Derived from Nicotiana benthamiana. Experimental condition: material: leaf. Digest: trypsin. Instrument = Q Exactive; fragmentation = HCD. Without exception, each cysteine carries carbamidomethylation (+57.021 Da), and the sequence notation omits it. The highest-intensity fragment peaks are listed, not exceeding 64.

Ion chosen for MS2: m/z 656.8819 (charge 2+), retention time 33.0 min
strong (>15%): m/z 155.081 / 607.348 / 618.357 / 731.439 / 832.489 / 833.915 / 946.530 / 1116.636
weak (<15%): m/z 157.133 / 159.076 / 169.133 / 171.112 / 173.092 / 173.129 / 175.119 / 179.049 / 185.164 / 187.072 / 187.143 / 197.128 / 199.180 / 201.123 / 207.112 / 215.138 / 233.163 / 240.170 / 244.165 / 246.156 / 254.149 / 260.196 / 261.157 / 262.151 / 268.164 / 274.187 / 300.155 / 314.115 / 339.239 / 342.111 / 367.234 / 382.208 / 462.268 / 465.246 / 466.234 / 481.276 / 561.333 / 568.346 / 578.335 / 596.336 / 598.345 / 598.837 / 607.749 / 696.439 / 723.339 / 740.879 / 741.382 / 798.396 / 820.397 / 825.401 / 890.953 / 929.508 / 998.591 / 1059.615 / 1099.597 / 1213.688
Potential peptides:
1) VPGLNTLGVSLSR (prob. 99%)
Modifications: none
Molecular formula: C57H101N17O18
Calculated mass: 1311.7510 Da
Precursor mass error: -1.4 ppm
Bond coverage: 11 of 12
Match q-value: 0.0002
Observed mass: 1311.749 Da
Fragment annotation: 175.12 y1 | 262.15 y2 | 462.27 y4 | 561.33 y5 | 618.36 y6 | 731.44 y7 | 832.49 y8 | 946.53 y9 | 1059.62 y10 | 1116.64 y11 | 1213.69 y12 | 607.35 y12 2+ | 197.13 b2 | 254.15 b3 | 367.23 b4 | 481.28 b5 | 929.51 y9-NH3 | 598.35 y12-H2O 2+ | 598.84 y12-NH3 2+ | 169.13 a2 | 339.24 a4 | 155.08 internal PG | 171.11 internal GL | 173.13 internal SL-CO | 187.14 internal TL-CO | 201.12 internal SL | 215.14 internal TL | 268.16 internal PGL | 382.21 internal PGLN | 596.34 internal PGLNTL